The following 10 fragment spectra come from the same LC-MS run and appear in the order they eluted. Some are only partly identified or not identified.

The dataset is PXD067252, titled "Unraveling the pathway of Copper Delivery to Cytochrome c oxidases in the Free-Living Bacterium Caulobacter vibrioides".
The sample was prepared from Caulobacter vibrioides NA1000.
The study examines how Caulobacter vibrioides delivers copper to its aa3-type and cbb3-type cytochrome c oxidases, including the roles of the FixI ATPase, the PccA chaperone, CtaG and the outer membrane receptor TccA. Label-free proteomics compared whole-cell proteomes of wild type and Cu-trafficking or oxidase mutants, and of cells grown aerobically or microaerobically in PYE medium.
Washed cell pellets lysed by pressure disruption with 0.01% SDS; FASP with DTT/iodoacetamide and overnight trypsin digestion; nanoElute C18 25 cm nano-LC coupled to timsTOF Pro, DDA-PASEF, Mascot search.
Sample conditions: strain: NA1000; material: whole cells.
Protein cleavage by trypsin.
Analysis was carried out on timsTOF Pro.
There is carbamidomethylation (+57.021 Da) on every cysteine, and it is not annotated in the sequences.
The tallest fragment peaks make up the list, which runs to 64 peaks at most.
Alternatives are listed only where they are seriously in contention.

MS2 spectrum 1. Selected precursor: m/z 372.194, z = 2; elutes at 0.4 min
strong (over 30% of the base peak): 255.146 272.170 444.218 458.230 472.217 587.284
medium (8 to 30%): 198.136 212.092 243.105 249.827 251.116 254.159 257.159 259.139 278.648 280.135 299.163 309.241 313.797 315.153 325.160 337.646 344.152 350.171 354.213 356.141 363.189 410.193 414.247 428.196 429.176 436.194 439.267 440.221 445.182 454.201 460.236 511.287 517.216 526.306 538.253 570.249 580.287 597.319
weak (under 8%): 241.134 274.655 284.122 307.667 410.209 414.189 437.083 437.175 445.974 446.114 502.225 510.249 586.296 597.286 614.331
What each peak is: no assignments
Putative peptide: none found

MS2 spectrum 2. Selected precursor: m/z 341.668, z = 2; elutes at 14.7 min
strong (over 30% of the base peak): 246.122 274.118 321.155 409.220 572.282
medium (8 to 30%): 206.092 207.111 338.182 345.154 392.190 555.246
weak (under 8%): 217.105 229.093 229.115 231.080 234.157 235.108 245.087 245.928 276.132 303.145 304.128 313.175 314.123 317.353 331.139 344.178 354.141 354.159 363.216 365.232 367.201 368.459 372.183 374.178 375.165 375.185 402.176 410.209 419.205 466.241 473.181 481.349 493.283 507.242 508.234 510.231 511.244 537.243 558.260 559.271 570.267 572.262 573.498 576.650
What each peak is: no assignments
Putative peptide: unknown

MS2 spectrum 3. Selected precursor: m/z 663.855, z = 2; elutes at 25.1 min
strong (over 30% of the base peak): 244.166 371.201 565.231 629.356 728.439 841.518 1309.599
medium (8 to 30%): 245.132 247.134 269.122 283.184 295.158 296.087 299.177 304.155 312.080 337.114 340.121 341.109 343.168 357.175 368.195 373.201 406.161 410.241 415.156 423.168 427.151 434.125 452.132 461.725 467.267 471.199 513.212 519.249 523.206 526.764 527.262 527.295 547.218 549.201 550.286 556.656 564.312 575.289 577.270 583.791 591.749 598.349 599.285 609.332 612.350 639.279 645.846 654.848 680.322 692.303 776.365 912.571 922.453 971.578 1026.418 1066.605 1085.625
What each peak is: no assignments
Putative peptide: unassigned

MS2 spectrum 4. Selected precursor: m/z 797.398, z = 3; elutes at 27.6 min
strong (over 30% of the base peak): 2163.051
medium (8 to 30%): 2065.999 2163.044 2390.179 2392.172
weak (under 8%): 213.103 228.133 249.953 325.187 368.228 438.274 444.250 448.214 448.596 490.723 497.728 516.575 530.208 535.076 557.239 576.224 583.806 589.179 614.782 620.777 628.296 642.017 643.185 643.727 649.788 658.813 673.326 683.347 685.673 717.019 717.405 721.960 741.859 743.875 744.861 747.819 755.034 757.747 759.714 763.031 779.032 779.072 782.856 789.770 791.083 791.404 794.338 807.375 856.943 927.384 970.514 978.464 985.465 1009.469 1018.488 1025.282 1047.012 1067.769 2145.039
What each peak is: no assignments
Putative peptide: unassigned

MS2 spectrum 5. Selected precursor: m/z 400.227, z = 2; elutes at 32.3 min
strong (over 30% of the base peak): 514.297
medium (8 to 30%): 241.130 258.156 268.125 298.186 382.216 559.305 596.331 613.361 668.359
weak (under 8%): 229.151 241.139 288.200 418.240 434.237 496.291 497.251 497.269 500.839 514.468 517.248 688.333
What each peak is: no assignments
Putative peptide: unidentified

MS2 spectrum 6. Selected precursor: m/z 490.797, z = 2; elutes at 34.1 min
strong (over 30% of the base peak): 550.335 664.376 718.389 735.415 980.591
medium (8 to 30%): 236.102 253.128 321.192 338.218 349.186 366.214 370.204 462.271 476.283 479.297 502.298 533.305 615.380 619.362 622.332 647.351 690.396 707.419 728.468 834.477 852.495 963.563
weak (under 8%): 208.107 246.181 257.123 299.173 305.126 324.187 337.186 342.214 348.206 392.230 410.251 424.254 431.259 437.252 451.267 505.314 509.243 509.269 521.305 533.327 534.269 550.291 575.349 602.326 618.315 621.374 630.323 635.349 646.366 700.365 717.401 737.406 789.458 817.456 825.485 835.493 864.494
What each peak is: no assignments
Putative peptide: unassigned

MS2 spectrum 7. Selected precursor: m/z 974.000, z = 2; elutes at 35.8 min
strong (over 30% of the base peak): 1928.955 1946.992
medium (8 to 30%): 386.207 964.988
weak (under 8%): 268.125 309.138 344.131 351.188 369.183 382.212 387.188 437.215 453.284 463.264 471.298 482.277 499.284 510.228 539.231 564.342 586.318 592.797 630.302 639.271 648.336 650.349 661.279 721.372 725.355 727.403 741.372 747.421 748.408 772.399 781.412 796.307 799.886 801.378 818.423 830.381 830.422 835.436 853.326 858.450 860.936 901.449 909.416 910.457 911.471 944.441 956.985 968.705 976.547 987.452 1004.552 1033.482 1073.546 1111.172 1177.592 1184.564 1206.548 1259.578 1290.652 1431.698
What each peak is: no assignments
Putative peptide: no peptide assigned

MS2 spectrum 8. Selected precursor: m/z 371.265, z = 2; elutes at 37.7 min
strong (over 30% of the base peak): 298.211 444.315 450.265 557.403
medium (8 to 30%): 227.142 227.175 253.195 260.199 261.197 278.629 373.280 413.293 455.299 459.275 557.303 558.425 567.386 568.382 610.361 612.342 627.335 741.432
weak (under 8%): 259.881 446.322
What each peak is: 227.175 (int(LI)) | 260.199 (y2) | 298.211 (b3) | 373.280 (y3) | 444.315 (y4) | 557.403 (y5)
Putative peptide: ALIALIK [moderate]

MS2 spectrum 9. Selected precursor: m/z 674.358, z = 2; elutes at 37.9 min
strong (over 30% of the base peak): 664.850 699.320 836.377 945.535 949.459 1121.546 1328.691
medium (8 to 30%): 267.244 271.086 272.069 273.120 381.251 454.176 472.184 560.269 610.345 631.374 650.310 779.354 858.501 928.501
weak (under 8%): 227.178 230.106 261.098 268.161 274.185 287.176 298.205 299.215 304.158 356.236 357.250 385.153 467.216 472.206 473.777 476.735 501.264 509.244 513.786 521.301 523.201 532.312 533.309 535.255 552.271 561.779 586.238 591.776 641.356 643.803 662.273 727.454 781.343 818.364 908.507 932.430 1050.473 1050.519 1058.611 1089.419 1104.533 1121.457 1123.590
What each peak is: no assignments
Putative peptide: unknown

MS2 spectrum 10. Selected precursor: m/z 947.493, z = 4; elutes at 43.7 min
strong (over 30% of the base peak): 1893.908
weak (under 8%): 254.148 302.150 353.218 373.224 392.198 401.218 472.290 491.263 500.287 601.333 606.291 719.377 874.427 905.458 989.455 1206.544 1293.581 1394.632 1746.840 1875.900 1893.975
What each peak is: no assignments
Putative peptide: no peptide assigned
Several fragments fit a peptide of similar m/z: FPGVVTSGEDWIDVGMGK/2 at m/z 947.46, with 302.150 (b3) | 392.198 (y4) | 401.218 (b4) | 491.263 (y5) | 500.287 (b5) | 601.333 (b6) | 606.291 (y6) | 719.377 (y7) | 874.427 (b9) | 905.458 (y8) | 989.455 (b10) | 1206.544 (y11) | 1293.581 (y12) | 1394.632 (y13) | 1746.840 (y17)